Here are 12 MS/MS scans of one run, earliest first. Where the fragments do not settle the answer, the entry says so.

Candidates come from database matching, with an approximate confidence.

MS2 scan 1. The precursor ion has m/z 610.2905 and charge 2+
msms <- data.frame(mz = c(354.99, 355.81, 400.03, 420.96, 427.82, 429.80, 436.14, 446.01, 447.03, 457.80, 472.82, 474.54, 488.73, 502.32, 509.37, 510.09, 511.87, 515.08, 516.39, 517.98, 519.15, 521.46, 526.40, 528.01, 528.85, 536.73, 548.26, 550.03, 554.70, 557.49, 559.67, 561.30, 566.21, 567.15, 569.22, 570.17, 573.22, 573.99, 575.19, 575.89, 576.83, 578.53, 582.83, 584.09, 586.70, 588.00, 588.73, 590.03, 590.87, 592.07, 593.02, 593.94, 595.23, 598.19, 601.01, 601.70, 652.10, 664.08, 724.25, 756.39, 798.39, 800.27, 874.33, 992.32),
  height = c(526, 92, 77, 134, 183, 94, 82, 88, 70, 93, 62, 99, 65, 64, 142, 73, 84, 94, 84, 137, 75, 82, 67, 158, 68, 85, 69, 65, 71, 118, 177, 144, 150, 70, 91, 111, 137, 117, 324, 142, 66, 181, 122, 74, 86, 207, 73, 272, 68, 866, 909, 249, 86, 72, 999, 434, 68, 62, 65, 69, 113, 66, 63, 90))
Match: QGC[Carbamidomethyl]ADLGAAAASK
Confidence: 90%
Other candidates: none
Theoretical neutral mass: 1218.5663 Da
Share of listed intensity explained: 16%
Cleavages seen: 2 of 12
Explained peaks:
400.03 b4-NH3
515.08 b5-NH3
575.19 y7
601.01 prec-H2O(2+)
756.39 b8-NH3
874.33 y10

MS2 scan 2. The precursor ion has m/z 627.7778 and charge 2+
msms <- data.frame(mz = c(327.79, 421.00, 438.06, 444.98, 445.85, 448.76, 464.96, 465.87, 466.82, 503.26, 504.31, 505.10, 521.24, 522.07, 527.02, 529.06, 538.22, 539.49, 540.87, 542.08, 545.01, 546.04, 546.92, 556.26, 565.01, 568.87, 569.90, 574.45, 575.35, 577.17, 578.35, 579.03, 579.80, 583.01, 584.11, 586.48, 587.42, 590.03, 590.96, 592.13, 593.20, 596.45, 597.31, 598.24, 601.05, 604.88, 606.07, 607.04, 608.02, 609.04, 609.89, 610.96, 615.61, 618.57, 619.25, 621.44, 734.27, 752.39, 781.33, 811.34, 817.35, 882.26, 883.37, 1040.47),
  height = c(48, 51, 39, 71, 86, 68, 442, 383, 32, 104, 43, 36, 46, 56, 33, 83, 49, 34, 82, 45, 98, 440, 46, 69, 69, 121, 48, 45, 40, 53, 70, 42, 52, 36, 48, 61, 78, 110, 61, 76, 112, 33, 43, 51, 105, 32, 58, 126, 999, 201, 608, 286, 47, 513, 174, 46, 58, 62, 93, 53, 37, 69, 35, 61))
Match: VDGTTYDPSDGK
Confidence: 90%
Other candidates: none
Theoretical neutral mass: 1253.5412 Da
Share of listed intensity explained: 7%
Cleavages seen: 4 of 11
Explained peaks:
503.26 y5
504.31 y5 M+1
734.27 b7-H2O
752.39 b7
781.33 y7
882.26 y8
883.37 y8 M+1
1040.47 y10

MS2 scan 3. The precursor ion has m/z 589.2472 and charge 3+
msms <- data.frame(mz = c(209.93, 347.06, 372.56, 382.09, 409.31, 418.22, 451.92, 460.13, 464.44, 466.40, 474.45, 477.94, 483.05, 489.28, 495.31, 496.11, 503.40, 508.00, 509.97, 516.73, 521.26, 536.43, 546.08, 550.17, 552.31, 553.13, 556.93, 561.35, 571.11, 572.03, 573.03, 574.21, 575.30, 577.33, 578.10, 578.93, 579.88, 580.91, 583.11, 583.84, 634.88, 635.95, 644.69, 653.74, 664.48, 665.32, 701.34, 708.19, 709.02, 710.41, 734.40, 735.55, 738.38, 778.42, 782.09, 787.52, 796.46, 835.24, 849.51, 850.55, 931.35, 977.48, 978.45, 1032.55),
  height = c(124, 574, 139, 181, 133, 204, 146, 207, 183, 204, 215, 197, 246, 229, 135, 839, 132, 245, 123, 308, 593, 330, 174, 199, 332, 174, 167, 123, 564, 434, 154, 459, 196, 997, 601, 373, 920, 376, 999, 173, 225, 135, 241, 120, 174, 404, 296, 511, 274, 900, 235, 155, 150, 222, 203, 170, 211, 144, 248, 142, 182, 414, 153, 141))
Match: FMAHDEAETC[Carbamidomethyl]NIGDR
Confidence: 99%
Other candidates: none
Theoretical neutral mass: 1764.7196 Da
Share of listed intensity explained: 30%
Cleavages seen: 8 of 14
Explained peaks:
347.06 y3
418.22 y7(2+)
460.13 y4
466.40 b8(2+)
483.05 y8(2+)
516.73 b9(2+)
574.21 y5
575.30 y5 M+1
583.11 y10(2+)
653.74 b11(2+)
701.34 b12-H2O(2+)
710.41 b12(2+)
734.40 y6
787.52 b14-H2O(2+)
796.46 b14(2+)
835.24 y7
931.35 b8
1032.55 b9

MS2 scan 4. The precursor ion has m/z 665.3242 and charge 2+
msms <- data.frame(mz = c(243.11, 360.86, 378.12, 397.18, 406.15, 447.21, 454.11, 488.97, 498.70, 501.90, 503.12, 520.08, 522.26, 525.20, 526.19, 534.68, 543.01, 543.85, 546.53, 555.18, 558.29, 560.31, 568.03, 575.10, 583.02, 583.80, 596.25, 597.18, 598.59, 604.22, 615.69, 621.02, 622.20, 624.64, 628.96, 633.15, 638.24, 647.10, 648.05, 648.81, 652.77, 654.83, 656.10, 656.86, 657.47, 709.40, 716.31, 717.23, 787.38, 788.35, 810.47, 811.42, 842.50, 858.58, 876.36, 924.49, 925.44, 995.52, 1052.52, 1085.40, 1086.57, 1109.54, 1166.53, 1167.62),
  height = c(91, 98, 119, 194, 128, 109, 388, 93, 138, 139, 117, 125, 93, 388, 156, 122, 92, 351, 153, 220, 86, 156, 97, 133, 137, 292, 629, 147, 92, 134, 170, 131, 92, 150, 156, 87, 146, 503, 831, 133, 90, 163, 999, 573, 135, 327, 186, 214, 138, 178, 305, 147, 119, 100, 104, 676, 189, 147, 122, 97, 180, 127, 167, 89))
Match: YGGGANTLAAGYSK
Confidence: 99%
Other candidates: none
Theoretical neutral mass: 1328.6361 Da
Share of listed intensity explained: 52%
Cleavages seen: 11 of 13
Explained peaks:
378.12 a5
397.18 y3
406.15 b5
454.11 y4
520.08 b6
525.20 y5
526.19 y5 M+1
583.80 y13(2+)
596.25 y6
597.18 y6 M+1
604.22 b7-NH3
656.10 prec-H2O(2+)
709.40 y7
716.31 b8-H2O
717.23 b8-NH3
787.38 b9-H2O
788.35 b9-NH3
810.47 y8
811.42 y8 M+1
876.36 b10
924.49 y9
925.44 y9 M+1
995.52 y10
1052.52 y11
1109.54 y12
1166.53 y13
1167.62 y13 M+1

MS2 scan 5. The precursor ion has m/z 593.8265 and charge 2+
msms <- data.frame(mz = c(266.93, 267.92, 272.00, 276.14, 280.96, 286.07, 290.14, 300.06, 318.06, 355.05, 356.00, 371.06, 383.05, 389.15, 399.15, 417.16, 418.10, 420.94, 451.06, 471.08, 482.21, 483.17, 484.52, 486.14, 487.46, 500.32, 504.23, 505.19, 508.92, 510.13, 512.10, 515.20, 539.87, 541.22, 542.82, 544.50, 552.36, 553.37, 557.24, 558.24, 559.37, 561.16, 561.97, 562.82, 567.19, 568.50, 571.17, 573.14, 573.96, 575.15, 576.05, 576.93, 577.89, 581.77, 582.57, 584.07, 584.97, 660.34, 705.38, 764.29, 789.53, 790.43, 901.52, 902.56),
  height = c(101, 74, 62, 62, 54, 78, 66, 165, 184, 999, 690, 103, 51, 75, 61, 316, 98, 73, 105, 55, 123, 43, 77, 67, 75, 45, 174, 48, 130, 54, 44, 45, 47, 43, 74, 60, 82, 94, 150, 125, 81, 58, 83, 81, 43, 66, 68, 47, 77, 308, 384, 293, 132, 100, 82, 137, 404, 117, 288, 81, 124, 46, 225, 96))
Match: LGDPVPLYANK
Confidence: 90%
Other candidates: none
Theoretical neutral mass: 1185.6394 Da
Share of listed intensity explained: 18%
Cleavages seen: 4 of 10
Explained peaks:
286.07 b3
383.05 b4
482.21 b5
483.17 b5 M+1
508.92 y9(2+)
561.16 b6-H2O
584.97 prec-H2O(2+)
705.38 y6
901.52 y8
902.56 y8 M+1

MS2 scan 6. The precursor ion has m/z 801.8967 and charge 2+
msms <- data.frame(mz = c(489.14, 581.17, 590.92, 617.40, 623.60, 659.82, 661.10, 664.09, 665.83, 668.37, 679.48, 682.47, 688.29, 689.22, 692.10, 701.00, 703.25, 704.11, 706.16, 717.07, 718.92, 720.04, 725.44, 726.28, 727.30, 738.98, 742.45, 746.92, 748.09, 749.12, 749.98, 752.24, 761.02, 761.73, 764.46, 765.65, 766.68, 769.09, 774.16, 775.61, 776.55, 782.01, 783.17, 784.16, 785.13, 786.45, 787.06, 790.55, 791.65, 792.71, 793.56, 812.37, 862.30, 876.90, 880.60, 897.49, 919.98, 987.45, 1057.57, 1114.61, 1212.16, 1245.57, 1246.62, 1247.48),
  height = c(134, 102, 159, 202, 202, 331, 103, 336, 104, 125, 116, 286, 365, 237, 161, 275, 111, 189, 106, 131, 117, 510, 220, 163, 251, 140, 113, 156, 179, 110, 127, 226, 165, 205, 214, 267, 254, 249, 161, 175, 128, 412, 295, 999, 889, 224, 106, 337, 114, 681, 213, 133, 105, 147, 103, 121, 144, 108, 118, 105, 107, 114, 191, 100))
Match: TTGGGQNWLAQDLNK
Confidence: 90%
Other candidates: none
Theoretical neutral mass: 1601.7798 Da
Share of listed intensity explained: 14%
Cleavages seen: 5 of 14
Explained peaks:
489.14 y4
617.40 y5
688.29 y6
701.00 y13(2+)
792.71 prec-H2O(2+)
897.49 b9-H2O
987.45 y8
1114.61 b11

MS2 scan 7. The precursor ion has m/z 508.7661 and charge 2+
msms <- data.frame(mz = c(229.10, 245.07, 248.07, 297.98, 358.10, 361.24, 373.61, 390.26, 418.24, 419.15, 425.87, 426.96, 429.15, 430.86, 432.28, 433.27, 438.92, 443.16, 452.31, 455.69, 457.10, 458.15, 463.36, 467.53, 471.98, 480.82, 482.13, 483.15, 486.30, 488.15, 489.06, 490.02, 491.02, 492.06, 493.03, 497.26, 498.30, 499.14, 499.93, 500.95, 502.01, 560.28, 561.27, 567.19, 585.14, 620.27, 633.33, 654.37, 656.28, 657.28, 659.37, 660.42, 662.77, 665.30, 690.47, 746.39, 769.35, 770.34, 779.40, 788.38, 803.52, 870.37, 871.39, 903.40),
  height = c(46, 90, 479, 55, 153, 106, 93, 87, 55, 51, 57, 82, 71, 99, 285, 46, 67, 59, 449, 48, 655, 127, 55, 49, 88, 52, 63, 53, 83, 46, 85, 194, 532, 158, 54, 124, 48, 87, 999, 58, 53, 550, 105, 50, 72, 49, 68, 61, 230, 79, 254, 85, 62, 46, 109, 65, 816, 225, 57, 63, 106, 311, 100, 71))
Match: [Acetyl]-ADEVQALTK
Confidence: 99%
Other candidates: none
Theoretical neutral mass: 1015.5186 Da
Share of listed intensity explained: 66%
Cleavages seen: 8 of 8
Explained peaks:
229.10 b2
248.07 y2
358.10 b3
361.24 y3
429.15 a4
432.28 y4
433.27 y4 M+1
452.31 y8(2+)
457.10 b4
458.15 b4 M+1
499.93 prec-H2O(2+)
560.28 y5
561.27 y5 M+1
567.19 b5-H2O
585.14 b5
656.28 b6
657.28 b6 M+1
659.37 y6
660.42 y6 M+1
769.35 b7
770.34 b7 M+1
788.38 y7
870.37 b8
871.39 b8 M+1
903.40 y8

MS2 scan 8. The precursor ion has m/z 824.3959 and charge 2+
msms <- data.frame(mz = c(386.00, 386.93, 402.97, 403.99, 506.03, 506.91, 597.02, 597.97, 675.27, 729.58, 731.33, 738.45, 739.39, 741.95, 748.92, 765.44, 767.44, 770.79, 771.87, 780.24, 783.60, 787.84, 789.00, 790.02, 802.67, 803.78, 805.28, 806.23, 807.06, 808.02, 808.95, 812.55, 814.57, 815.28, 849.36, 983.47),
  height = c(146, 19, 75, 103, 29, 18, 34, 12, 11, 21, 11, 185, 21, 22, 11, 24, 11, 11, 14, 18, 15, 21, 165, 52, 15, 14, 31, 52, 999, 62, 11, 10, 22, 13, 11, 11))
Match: TAPENAEAVADFVADK
Confidence: 60%
Other candidates: none
Explained peaks:
738.45 y14(2+)
765.44 y7

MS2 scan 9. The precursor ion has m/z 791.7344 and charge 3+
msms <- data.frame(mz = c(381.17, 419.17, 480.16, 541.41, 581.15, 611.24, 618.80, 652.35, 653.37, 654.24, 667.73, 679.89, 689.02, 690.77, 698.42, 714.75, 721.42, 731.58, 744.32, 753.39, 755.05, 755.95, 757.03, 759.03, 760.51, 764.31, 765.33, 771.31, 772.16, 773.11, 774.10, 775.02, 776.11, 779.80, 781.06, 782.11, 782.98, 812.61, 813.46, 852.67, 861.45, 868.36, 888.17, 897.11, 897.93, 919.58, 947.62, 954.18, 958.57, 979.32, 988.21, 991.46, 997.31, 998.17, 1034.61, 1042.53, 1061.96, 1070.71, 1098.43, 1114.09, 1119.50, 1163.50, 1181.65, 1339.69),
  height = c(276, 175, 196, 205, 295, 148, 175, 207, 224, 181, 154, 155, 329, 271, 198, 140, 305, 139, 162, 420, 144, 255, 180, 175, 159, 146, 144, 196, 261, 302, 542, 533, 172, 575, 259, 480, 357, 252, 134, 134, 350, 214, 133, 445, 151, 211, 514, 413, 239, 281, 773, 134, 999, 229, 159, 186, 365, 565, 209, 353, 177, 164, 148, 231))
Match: AVLVDHALTAGAGEAESEATVFSK
Confidence: 99%
Other candidates: none
Theoretical neutral mass: 2372.1860 Da
Share of listed intensity explained: 38%
Cleavages seen: 11 of 23
Explained peaks:
381.17 y3
480.16 y4
581.15 y5
652.35 y6
653.37 b14(2+)
679.89 b15-H2O(2+)
689.02 b15(2+)
744.32 b16-H2O(2+)
753.39 b16(2+)
764.31 y7-NH3
861.45 b18(2+)
868.36 y8
897.11 b19(2+)
947.62 b20(2+)
979.32 y9-H2O
991.46 b10
997.31 y9
998.17 y9 M+1
1070.71 b22(2+)
1114.09 b23(2+)
1119.50 b12

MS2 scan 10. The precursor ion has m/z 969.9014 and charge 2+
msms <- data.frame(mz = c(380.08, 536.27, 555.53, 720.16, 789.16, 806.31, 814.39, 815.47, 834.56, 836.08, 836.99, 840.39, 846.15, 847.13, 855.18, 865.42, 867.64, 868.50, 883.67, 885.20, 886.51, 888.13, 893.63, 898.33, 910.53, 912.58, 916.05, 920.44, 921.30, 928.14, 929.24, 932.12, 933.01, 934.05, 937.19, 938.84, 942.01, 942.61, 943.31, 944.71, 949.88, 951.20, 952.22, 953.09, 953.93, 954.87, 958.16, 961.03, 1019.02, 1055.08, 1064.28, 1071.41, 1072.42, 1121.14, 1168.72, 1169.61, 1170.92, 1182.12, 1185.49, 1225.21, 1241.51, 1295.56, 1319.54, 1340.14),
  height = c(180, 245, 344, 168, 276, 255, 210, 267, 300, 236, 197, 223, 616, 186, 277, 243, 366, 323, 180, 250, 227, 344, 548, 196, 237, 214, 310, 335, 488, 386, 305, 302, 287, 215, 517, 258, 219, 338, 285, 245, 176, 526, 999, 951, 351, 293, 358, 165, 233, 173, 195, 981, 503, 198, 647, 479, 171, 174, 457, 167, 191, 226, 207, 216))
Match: TFNFDENPC[Carbamidomethyl]DYFQGGK
Confidence: 90%
Other candidates: none
Theoretical neutral mass: 1937.7890 Da
Share of listed intensity explained: 18%
Cleavages seen: 6 of 15
Explained peaks:
536.27 y5
789.16 y13(2+)
814.39 y7
840.39 a7
846.15 y14(2+)
961.03 prec-H2O(2+)
1071.41 y9
1072.42 y9 M+1
1185.49 y10

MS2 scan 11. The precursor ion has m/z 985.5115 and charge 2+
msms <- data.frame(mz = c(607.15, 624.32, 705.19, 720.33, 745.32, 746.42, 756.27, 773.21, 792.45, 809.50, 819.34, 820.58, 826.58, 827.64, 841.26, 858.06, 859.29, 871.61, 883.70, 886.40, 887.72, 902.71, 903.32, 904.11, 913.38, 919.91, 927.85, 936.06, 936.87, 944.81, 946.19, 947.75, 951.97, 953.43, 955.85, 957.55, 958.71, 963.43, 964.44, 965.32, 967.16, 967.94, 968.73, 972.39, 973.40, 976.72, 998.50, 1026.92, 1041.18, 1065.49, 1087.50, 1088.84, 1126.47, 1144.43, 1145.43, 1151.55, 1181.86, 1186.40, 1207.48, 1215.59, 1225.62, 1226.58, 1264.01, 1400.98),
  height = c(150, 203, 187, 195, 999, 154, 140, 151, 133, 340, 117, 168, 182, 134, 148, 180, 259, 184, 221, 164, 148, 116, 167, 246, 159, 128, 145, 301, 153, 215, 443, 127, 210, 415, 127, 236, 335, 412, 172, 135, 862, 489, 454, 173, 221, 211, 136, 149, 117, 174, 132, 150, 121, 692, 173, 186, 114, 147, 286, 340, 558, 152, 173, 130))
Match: STILNLLAGDLNPSEGEAR
Confidence: 90%
Other candidates: none
Theoretical neutral mass: 1969.0116 Da
Share of listed intensity explained: 32%
Cleavages seen: 6 of 18
Explained peaks:
624.32 b6-H2O
745.32 y7
746.42 y7 M+1
809.50 b8-NH3
826.58 b8
859.29 y8
972.39 y9
976.72 prec-H2O(2+)
998.50 b10
1087.50 y10
1126.47 y11-H2O
1144.43 y11
1145.43 y11 M+1
1215.59 y12
1225.62 b12
1226.58 b12 M+1

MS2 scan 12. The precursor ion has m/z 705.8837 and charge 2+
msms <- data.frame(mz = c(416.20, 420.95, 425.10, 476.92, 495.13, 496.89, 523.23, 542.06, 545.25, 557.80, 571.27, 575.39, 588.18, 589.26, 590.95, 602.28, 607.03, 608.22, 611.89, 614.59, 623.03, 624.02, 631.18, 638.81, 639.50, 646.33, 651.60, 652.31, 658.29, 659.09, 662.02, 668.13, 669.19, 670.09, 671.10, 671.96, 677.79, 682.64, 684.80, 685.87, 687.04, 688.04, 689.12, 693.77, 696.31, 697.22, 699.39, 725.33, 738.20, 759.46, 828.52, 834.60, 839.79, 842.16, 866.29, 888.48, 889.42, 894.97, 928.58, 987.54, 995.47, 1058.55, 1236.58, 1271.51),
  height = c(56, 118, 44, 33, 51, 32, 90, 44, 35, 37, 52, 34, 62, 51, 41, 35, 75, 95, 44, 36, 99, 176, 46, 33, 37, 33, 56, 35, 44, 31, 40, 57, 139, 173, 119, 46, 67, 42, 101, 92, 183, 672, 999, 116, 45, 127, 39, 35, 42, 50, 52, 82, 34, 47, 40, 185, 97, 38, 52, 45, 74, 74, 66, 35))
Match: [Gln->pyro-Glu]-QVAAAVETLEGALR
Confidence: 90%
Other candidates: none
Theoretical neutral mass: 1409.7514 Da
Share of listed intensity explained: 15%
Cleavages seen: 8 of 13
Explained peaks:
416.20 y4
523.23 b6
545.25 y5
652.31 b7
658.29 y6
725.33 a8
759.46 y7
888.48 y8
889.42 y8 M+1
987.54 y9
995.47 b10
1058.55 y10
1236.58 b13

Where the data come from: The protease here was trypsin. Fragmentation was carried out by CID. Low-resolution MS/MS; allow 0.5 m/z on fragment masses.